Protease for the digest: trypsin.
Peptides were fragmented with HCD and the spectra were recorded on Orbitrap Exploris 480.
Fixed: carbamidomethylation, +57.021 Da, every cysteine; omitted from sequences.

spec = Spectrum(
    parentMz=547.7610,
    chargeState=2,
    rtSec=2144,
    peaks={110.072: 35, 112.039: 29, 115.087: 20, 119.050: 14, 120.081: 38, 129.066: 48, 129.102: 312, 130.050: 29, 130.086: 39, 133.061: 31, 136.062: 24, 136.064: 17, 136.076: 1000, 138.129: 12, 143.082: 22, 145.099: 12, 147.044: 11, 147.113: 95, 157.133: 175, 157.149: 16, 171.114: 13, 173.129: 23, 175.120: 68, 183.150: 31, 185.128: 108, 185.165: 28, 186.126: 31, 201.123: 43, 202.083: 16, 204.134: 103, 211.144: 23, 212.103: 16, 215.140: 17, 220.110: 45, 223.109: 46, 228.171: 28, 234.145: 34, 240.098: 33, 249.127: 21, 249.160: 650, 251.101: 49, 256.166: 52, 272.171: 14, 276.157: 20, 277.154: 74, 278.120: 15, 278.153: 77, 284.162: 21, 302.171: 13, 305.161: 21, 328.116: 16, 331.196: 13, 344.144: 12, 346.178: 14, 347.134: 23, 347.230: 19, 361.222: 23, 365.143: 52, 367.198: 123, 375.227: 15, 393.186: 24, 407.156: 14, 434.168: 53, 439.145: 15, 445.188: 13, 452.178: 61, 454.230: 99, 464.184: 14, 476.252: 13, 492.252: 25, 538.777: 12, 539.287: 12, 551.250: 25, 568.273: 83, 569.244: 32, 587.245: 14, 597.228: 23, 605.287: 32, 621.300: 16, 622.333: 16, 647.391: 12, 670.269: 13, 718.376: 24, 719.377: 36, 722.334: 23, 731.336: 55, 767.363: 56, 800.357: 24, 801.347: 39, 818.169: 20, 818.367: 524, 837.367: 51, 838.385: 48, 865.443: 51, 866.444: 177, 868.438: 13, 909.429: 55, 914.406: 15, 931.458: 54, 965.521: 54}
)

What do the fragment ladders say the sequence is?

The 2+ precursor at m/z 547.7610 corresponds to a neutral mass of 1093.507 Da.

The y series goes from the C-terminus, and its starting value is water plus a proton (19.018):
y1 147.113: +128.095 = K
y2 204.134: +57.021 = G
y3 367.198: +163.064 = Y
y4 454.230: +87.032 = S
y5 568.273: +114.043 = N
y6 731.336: +163.063 = Y
y7 818.367: +87.031 = S
y8 931.458: +113.091 = L/I
Gap from the last y ion to MH+: 163.06 = Y

The peptide YISYNSYGK is the match, with a theoretical mass of 1093.508 Da. Caveat: nothing in these steps tells L from I.

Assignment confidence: 0.99
Assigned peaks:
- 136.08: imm Y
- 249.16: a2
- 818.37: y7
- 129.10: y1-H2O
- 367.20: y3
- 204.13: y2
- 454.23: y4
- 147.11: y1
- 568.27: y5
- 277.15: b2
- 452.18: internal SYNS
- 731.34: y6
- 931.46: y8
- 365.14: internal SYN
- 251.10: internal SY
- 223.11: internal SY-CO
- 201.12: internal IS
- 801.35: y7-NH3
- 130.09: y1-NH3
- 551.25: y5-NH3
- 800.36: y7-H2O
- 347.13: internal SYN-H2O
- 173.13: internal IS-CO
- 202.08: internal NS
- 346.18: b3-H2O
Apparently also in the isolation window: KVFIEDVSR [z=2] - y1 175.12, b2 228.17, y3 361.22, y5 605.29, y6 718.38, y7 865.44